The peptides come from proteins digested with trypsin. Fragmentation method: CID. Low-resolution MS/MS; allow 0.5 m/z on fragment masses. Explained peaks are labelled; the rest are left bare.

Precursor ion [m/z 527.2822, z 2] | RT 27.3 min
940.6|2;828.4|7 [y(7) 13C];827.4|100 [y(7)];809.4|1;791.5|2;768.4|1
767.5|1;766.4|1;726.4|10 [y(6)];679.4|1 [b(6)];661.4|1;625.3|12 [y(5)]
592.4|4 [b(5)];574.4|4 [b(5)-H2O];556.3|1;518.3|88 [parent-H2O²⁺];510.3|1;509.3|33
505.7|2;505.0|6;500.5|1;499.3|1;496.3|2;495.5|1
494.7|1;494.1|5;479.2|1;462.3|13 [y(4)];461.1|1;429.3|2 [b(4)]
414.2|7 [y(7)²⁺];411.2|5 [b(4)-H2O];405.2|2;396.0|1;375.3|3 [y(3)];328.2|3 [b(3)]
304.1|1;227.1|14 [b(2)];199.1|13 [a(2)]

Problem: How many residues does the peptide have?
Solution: Residue count: 9.

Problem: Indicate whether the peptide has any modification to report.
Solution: Negative.

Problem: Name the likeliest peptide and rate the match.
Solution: IITTYSAER
Chance of being right: 0.99

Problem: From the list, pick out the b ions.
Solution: b2, b3, b4, b5 and b6.